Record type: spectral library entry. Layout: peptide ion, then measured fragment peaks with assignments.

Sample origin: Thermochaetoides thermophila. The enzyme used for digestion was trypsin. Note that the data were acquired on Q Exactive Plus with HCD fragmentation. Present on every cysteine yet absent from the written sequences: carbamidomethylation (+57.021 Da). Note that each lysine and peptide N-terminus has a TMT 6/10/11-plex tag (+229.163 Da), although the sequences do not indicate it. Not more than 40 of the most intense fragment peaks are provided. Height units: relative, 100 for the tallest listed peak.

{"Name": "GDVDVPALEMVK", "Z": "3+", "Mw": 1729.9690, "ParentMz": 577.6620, "peak_list": [[104.053, 4, "M immonium"], [110.071, 5], [120.080, 4], [141.102, 8, "internal PA-CO"], [169.097, 22, "internal PA"], [173.463, 7], [173.473, 4], [215.138, 4, "internal LE-CO"], [230.170, 13, "cleaved tag"], [243.133, 9, "internal LE"], [248.180, 5], [282.180, 9, "internal PAL"], [358.193, 4], [365.238, 7], [376.275, 69, "y1"], [402.217, 5, "b2"], [406.720, 9], [411.222, 10, "internal VDVP"], [442.238, 5], [475.343, 56, "y2"], [501.286, 5, "b3"], [559.289, 4], [571.364, 5], [606.384, 49, "y3"], [611.009, 4], [616.312, 86, "b4"], [665.340, 4], [687.384, 11, "a5"], [715.381, 100, "b5"], [719.897, 10], [729.397, 10], [735.426, 41, "y4"], [755.449, 5], [812.427, 5, "b6"], [848.511, 12, "y5"], [855.475, 7, "a7"], [883.471, 60, "b7"], [919.548, 9, "y6"], [996.555, 8, "b8"], [1125.596, 8, "b9"]]}
Confidence: 99%

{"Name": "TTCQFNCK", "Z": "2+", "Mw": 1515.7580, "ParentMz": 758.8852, "peak_list": [[173.148, 9], [173.465, 28], [230.170, 77, "cleaved tag"], [248.179, 6], [303.222, 13, "a1"], [331.217, 27, "b1"], [376.275, 18, "y1"], [432.264, 11, "b2"], [536.305, 16, "y2"], [592.296, 10, "b3"], [650.347, 14, "y3"], [692.357, 8, "a4"], [713.883, 8], [720.355, 15, "b4"], [737.373, 29], [750.382, 19], [750.875, 46], [797.418, 16, "y4"], [867.423, 9, "b5"], [926.477, 14], [981.466, 9, "b6"], [982.470, 16], [1085.504, 8, "y6"], [1086.505, 18], [1142.497, 9], [1160.508, 14], [1186.552, 7, "y7"], [1187.559, 32], [1287.608, 6], [1288.601, 17], [1316.617, 6], [1318.621, 6], [1342.620, 9], [1343.617, 13], [1344.614, 14], [1345.622, 15], [1359.643, 32], [1360.638, 87], [1361.640, 99], [1362.645, 100]]}
Confidence: 99%

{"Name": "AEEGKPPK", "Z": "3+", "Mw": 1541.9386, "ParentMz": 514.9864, "peak_list": [[173.467, 4], [175.119, 4], [230.170, 19, "cleaved tag"], [301.207, 3, "b1"], [376.276, 6, "y1"], [416.263, 2], [430.250, 4, "b2"], [473.292, 5], [473.329, 5, "y2"], [485.294, 3], [487.290, 15, "b5^2"], [492.834, 7, "y5^2"], [508.983, 2, "precursor-H2O^3"], [557.355, 4, "y6^2"], [559.291, 5, "b3"], [570.382, 21, "y3"], [598.377, 3], [621.877, 7, "y7^2"], [633.343, 3], [657.396, 12], [685.408, 3], [685.907, 6], [692.913, 8], [693.415, 35], [693.916, 44], [694.419, 76], [694.919, 100], [726.435, 3], [799.444, 4], [816.450, 2], [817.453, 3], [818.456, 6], [819.456, 7], [871.484, 5], [872.485, 5], [873.489, 8], [973.572, 3, "b5"], [1228.694, 3], [1232.715, 6], [1234.710, 6]]}
Confidence: 99%

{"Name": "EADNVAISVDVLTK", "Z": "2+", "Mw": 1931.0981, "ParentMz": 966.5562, "peak_list": [[107.394, 16], [107.450, 15], [173.469, 39], [230.169, 68, "cleaved tag"], [248.179, 13], [331.216, 14, "a1"], [359.211, 25, "b1"], [376.274, 52, "y1"], [430.249, 14, "b2"], [473.327, 10], [477.321, 50, "y2"], [545.275, 91, "b3"], [545.361, 10], [590.405, 40, "y3"], [659.318, 58, "b4"], [689.474, 56, "y4"], [730.393, 28, "a5"], [758.386, 67, "b5"], [804.502, 43, "y5"], [829.423, 100, "b6"], [903.563, 21, "y6"], [918.017, 20], [942.507, 78, "b7"], [957.552, 33, "precursor-H2O^2"], [958.047, 60, "precursor-NH3^2"], [990.601, 84, "y7"], [1011.529, 10, "b8-H2O"], [1029.536, 27, "b8"], [1103.683, 38, "y8"], [1110.594, 10, "b9-H2O"], [1174.723, 58, "y9"], [1243.632, 55, "b10"], [1273.783, 13, "y10"], [1342.706, 23, "b11"], [1387.829, 37, "y11"], [1455.783, 11, "b12"], [1573.880, 12], [1774.983, 15], [1776.989, 20], [1777.979, 29]]}
Confidence: 99%

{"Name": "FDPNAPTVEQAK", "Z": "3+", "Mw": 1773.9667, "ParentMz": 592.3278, "peak_list": [[110.071, 7], [171.112, 7, "internal PT-CO"], [173.471, 5], [181.097, 18, "internal PT-H2O"], [199.107, 12, "internal PT"], [212.102, 8, "internal PN"], [230.169, 11, "cleaved tag"], [240.097, 8], [279.183, 7], [280.164, 8], [329.237, 6], [352.183, 10], [376.274, 51, "y1"], [387.701, 8], [427.218, 6, "internal PTVE"], [447.311, 62, "y2"], [469.231, 7], [492.264, 50, "b2"], [501.293, 7, "y7^2"], [504.770, 6], [558.343, 13, "y3-NH3"], [575.370, 54, "y3"], [585.641, 6], [589.316, 12, "b3"], [675.365, 7, "a4"], [686.402, 13, "y4-H2O"], [687.388, 6, "y4-NH3"], [703.359, 55, "b4"], [704.412, 58, "y4"], [746.402, 33, "a5"], [757.371, 9, "b5-NH3"], [774.396, 100, "b5"], [803.481, 18, "y5"], [807.420, 5], [808.422, 5], [904.529, 11, "y6"], [954.486, 22, "b7-H2O"], [972.497, 19, "b7"], [1001.582, 9, "y7"], [1071.569, 6, "b8"]]}
Confidence: 99%

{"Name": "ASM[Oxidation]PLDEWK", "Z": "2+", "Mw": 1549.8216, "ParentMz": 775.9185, "peak_list": [[230.170, 8, "cleaved tag"], [248.180, 2], [273.212, 2, "a1"], [274.220, 1], [301.207, 4, "b1"], [318.233, 1], [360.243, 2, "a2"], [376.275, 4, "y1"], [388.239, 4, "b2"], [443.281, 2], [471.276, 4, "b3-CH4SO"], [535.274, 3, "b3"], [562.354, 5, "y2"], [681.413, 1, "b5-CH4SO"], [691.397, 9, "y3"], [708.880, 2], [722.896, 1], [734.913, 2], [743.416, 9], [743.918, 100, "precursor-CH4SO^2"], [766.912, 1, "precursor-H2O^2"], [768.405, 3], [796.439, 7, "b6-CH4SO"], [806.424, 2, "y4"], [860.438, 3, "b6"], [925.482, 3, "b7-CH4SO"], [1014.547, 2], [1016.561, 9, "y6"], [1073.582, 2], [1099.600, 2, "y7-CH4SO"], [1111.560, 1, "b8-CH4SO"], [1186.629, 3, "y8-CH4SO"], [1257.667, 2], [1328.702, 2], [1329.704, 5], [1331.713, 5], [1332.713, 6], [1393.702, 1], [1394.707, 1], [1396.710, 1]]}
Confidence: 99%